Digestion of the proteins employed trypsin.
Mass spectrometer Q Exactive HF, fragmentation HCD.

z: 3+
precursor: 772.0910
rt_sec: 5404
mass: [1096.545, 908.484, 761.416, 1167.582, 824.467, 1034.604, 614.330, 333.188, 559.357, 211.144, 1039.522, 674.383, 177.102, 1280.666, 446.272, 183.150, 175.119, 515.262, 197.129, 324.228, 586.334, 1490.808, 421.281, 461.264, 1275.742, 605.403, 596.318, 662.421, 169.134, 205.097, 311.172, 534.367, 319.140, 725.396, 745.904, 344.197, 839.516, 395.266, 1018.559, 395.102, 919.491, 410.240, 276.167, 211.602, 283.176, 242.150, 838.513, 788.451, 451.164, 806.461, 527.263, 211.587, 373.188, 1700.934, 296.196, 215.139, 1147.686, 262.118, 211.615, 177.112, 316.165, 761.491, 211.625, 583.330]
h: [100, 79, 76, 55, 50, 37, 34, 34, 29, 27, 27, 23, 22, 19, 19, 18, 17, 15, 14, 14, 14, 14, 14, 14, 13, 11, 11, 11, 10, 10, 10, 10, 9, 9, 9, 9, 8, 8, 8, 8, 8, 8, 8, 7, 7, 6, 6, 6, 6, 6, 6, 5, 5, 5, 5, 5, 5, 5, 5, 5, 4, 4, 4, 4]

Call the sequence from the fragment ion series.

From precursor m/z 772.0910 and charge 3+, the neutral mass comes to 2313.251 Da.

For the y series, read from the C-terminus and start from water plus a proton (19.018):
y1 175.119: +156.101 = R
y2 276.167: +101.048 = T
y3 333.188: +57.021 = G
y4 446.272: +113.084 = L/I
y5 559.357: +113.085 = L/I
y6 674.383: +115.026 = D
y7 761.416: +87.033 = S
y8 908.484: +147.068 = F
y9 1039.522: +131.038 = M
y10 1096.545: +57.023 = G
y11 1167.582: +71.037 = A
y12 1280.666: +113.084 = L/I
y14 1490.808: +210.142 = a gap (could be L/I + P, in either order)
y16 1700.934: +210.126 = a gap (could be L/I + P, in either order)
Whole peptide (MH+) minus the last y ion: 613.32 = a gap, left open

b ladder as read from the N-terminus, with a proton (1.007) as the base:
b2 205.097: +204.090 = a gap (could be F + G, in either order)
b3 262.118: +57.021 = G
b4 319.140: +57.022 = G
b6 515.262: +196.122 = a gap (could be P + V, in either order)
b7 614.330: +99.068 = V
b9 824.467: +210.137 = a gap (could be L/I + P, in either order)
b11 1034.604: +210.137 = a gap (could be L/I + P, in either order)
b12 1147.686: +113.082 = L/I
b 1275.742: +128.056 = a gap (could be Q, or A + G, in either order)

So far the sequence reads [204.090]GG[196.122]V[210.137][210.137]LAGMFSDLLGTR, with masses in place of the unread parts. I and L are not distinguished.

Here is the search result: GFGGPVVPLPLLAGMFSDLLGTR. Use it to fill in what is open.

GF weighs 204.090, for the gap of 204.090.
PV weighs 196.121, for the gap of 196.122.
PL weighs 210.137, for the gap of 210.137.
PL weighs 210.137, for the gap of 210.137.
Total: 2313.256 Da calculated, 2313.251 Da from the precursor.

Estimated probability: 99%
Assigned peaks:
mz,ion
1096.545,y10
908.484,y8
761.416,y7
1167.582,y11
824.467,b9
1034.604,b11
614.330,b7
333.188,y3
559.357,y5
211.144,internal PL
1039.522,y9
674.383,y6
177.102,a2
1280.666,y12
446.272,y4
183.150,internal PL-CO
175.119,y1
515.262,b6
197.129,internal PV
324.228,internal LPL
586.334,a7
1490.808,y14
421.281,internal PLPL
1275.742,b14
605.403,internal PLPLLA
596.318,b7-H2O
169.134,internal PV-CO
205.097,b2
311.172,internal GGPV
534.367,internal PLPLL
319.140,b4
745.904,y14 2+
395.266,internal PLLA
1018.559,y20-NH3 2+
276.167,y2
242.150,internal LAG
806.461,b9-H2O
373.188,internal LAGM
1700.934,y16
296.196,internal PVV
1147.686,b12
262.118,b3
316.165,y3-NH3
583.330,internal PLLAGM